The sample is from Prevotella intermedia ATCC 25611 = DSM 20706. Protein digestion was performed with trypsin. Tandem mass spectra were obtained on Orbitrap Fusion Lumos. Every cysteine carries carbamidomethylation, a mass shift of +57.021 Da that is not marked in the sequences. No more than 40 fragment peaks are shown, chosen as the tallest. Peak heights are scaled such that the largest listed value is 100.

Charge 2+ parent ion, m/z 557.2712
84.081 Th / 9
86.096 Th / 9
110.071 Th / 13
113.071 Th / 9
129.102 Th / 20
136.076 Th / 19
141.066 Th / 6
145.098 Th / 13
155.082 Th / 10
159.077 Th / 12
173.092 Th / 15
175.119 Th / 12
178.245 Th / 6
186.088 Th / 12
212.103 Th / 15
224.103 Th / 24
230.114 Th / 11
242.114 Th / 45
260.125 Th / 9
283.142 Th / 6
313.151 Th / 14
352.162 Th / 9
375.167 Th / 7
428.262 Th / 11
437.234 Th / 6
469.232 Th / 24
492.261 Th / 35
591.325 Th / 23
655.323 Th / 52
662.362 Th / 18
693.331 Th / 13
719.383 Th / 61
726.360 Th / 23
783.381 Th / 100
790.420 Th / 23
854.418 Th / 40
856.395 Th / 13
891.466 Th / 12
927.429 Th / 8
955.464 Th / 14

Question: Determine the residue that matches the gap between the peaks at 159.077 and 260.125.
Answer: Between the peaks lies a gap of 101.048, matching threonine (T), for which the residue mass is 101.048.

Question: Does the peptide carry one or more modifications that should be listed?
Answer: Yes; oxidation on M9.

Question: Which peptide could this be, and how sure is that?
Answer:
  ASTAGAYGM(+15.99)LR 0.99

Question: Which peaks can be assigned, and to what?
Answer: 175.12 [y1] | 492.26 [y4] | 655.32 [y5] | 726.36 [y6] | 783.38 [y7] | 854.42 [y8] | 955.46 [y9] | 159.08 [b2] | 260.13 [b3] | 428.26 [y4-CH4SO] | 591.33 [y5-CH4SO] | 662.36 [y6-CH4SO] | 719.38 [y7-CH4SO] | 790.42 [y8-CH4SO] | 891.47 [y9-CH4SO] | 469.23 [y9-H2O^2] | 141.07 [b2-H2O] | 242.11 [b3-H2O] | 313.15 [b4-H2O] | 145.10 [int. TA-CO] | 155.08 [int. TA-H2O] | 173.09 [int. TA] | 212.10 [int. TAG-H2O] | 230.11 [int. TAG] | 86.10 [imm L/I] | 136.08 [imm Y]

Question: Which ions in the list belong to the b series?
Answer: b2 and b3.